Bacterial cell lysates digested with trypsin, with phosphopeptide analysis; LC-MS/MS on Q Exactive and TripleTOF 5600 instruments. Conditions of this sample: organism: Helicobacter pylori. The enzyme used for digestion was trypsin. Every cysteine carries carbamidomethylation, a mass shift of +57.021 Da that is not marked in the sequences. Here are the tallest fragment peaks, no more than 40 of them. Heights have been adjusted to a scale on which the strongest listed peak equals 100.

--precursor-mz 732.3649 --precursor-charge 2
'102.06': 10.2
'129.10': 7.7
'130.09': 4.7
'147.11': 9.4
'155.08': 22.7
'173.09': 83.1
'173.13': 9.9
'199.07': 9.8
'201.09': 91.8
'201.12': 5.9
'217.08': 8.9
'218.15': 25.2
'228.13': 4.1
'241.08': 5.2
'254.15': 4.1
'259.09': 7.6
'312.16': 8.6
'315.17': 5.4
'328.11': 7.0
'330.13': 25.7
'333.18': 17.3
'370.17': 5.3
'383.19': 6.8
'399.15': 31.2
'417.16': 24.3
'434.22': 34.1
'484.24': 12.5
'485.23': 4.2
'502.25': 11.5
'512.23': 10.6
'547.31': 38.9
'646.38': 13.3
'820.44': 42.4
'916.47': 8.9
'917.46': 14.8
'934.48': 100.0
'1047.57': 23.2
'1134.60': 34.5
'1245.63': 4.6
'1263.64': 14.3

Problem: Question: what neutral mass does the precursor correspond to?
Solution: The m/z less the proton mass (1.00728), all multiplied by 2, is 1462.715 Da.

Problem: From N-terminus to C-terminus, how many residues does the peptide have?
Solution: 14 residues in total.

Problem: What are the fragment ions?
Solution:
mz,ion
147.11,y(1)+ +K
218.15,y(2)+ +A
333.18,y(3)+ +D
434.22,y(4)+ +T
547.31,y(5)+ +L
646.38,y(6)+ +V
820.44,y(8)+ +SS
934.48,y(9)+ +N
1047.57,y(10)+ +I
1134.60,y(11)+ +S
1263.64,y(12)+ +E
201.09,b(2)+ +AE
330.13,b(3)+ +E
417.16,b(4)+ +S
129.10,y(1)-H2O+
130.09,y(1)-NH3+
201.12,y(2)-NH3+
315.17,y(3)-H2O+
916.47,y(9)-H2O+
917.46,y(9)-NH3+
1245.63,y(12)-H2O+
399.15,b(4)-H2O+
512.23,b(5)-H2O+
173.09,a(2)+
199.07,ES-H2O internal
217.08,ES internal
228.13,IN internal
241.08,EE-H2O internal
259.09,EE internal
102.06,imm E

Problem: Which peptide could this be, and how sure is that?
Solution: AEESINSSVLTDAK
Reliability: firm, 99%
Not ruled out: none found

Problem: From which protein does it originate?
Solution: Carbamoyl phosphate synthase large subunit (C2R72_04065, A0A2T6VK64, Helicobacter pylori), residues 463 to 476 (not unique: other genes encoding it, 1).

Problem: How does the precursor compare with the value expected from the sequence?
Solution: The mass error is +0.1 ppm, as the calculated m/z is 732.3648.

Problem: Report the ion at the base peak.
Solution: m/z 934.48, ion y(9)+, the last 9 residues (NSSVLTDAK), charge 1+.